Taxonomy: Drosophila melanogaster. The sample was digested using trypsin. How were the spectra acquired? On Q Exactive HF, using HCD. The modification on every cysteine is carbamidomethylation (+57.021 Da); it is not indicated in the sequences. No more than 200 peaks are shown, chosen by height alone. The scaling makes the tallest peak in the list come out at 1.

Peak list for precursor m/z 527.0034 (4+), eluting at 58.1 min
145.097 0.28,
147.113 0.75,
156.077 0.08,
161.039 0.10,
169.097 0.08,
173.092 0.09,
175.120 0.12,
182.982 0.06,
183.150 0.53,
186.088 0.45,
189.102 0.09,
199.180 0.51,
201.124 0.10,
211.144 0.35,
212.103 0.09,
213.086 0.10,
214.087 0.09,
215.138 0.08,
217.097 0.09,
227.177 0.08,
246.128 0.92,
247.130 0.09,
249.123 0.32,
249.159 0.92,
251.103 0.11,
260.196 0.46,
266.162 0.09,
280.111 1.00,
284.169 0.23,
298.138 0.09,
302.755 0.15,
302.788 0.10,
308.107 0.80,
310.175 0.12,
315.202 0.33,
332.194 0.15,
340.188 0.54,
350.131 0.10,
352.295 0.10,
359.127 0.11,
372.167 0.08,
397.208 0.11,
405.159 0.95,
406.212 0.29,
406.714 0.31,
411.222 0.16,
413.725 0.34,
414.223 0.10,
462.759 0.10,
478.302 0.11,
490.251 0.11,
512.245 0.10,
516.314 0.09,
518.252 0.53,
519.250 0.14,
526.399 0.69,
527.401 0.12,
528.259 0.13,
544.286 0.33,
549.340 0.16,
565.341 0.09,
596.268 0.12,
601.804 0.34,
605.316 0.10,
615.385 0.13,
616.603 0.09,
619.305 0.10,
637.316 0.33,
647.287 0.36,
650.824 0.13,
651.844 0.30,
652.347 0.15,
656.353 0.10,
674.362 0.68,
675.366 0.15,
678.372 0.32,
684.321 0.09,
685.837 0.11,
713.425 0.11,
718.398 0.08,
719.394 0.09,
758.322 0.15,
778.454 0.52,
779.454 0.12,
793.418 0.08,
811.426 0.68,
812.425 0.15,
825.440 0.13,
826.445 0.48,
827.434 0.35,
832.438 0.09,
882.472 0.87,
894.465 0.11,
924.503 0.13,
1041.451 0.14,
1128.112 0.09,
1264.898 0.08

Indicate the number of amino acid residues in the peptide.
A total of 18 residues.

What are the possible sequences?
CFPLEANADYLHGVSFHK (99%)

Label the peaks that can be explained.
a2	280.111
b3	405.159
b2	308.107
y1	147.113
y6	674.362
y7	811.426
internal-PLE	340.188
b4	518.252
b5	647.287
y10(2+)	601.804
y9(2+)	544.286
y11(2+)	637.316
y7(2+)	406.212
y2	284.169
internal-PLEA	411.222
y6+i	675.366
y7+i	812.425
b4+i	519.250
y8	924.503
y12-17(2+)	685.837
a4	490.251
y7-18(2+)	397.208
y8(2+)	462.759
y6-18	656.353
y2-18	266.162
y7-18	793.418
internal-SFH	372.167

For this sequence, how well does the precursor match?
The mass error is +0.4 ppm, as the calculated m/z is 527.0032.

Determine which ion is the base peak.
The ion at m/z 280.111 is a2, corresponding to the first 2 residues (CF), charge 1+, minus CO.

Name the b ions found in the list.
b2, b3, b4 and b5.